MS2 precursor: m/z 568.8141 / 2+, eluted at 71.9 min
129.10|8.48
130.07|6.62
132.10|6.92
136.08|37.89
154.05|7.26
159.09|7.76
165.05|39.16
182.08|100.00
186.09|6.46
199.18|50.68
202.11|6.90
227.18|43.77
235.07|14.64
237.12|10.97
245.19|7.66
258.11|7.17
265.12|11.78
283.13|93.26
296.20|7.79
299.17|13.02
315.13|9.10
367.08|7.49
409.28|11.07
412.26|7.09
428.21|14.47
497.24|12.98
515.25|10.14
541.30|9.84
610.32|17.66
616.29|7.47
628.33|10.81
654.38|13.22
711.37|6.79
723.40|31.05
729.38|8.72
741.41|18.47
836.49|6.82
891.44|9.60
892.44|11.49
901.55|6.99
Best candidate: IIIGQESITY, probability 0.99
Mods: none
Calculated mass: 1135.6125 Da
Error: +1.0 ppm
Cleavages seen: 5 of 9
Protein match: DNA damage-binding protein 1 (DDB1, Q16531)
Precursor neutral mass: 1135.614 Da
Stretches of unproven order: I3-E6
Explained peaks: 136.08 is imm(Y) | 182.08 is y1 | 186.09 is GQ internal | 199.18 is a2 | 227.18 is b2 | 258.11 is QE internal | 265.12 is y2-H2O | 283.13 is y2 | 299.17 is IGQ internal | 315.13 is GQE internal | 412.26 is IIGQ internal | 428.21 is IGQE internal | 654.38 is b6 | 723.40 is b7-H2O | 741.41 is b7 | 836.49 is b8-H2O | 892.44 is y8-H2O

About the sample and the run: Source organism: Homo sapiens. A protease was not used on the sample before the peptides were measured. The instrument in this experiment was Orbitrap Fusion Lumos; ions were fragmented by HCD.